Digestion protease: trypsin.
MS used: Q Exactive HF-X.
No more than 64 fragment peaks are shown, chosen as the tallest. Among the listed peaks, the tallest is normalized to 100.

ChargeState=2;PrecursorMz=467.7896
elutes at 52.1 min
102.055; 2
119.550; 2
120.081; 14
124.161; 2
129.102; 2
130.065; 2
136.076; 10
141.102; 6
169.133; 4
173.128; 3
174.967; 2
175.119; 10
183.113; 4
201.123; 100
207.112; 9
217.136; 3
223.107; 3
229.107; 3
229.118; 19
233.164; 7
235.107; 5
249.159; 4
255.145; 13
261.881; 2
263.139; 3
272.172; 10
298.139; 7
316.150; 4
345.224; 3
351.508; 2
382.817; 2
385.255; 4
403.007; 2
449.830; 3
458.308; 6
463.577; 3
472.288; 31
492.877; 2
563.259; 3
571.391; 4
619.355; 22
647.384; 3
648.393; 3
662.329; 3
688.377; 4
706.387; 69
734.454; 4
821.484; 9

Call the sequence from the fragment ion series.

Taking the precursor at m/z 467.7896 with its charge of 2+, we get a neutral mass of 933.565 Da.

y ions, from the C-terminus, starting at water plus a proton (19.018):
y1 175.119: +156.101 = R
y3 345.224: +170.105 = a mass that would fit A + V, or G + L/I
y4 458.308: +113.084 = L/I
y5 571.391: +113.083 = L/I
y6 734.454: +163.063 = Y
y7 821.484: +87.030 = S
MH+ minus the last y ion: 113.09 = L/I

Putting the steps together: LSYLL(170.105 Da)R. This is not a full sequence. I and L are not distinguished.

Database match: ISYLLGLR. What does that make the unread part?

170.105: GL, 170.106 by calculation
The peptide's calculated mass is 933.565 Da.

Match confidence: 0.99
Ions assigned: y1 at 175.119; y3 at 345.224; y4 at 458.308; y5 at 571.391; y6 at 734.454; y7 at 821.484; b2 at 201.123; b2-H2O at 183.113; a2 at 173.128; Imm-Y at 136.076
Probable co-eluting peptide: DLSFSLPR (2+, m/z 467.75): b2 at 229.118; y2 at 272.172; b3 at 316.150; y3 at 385.255; y4 at 472.288; y5 at 619.355; y6 at 706.387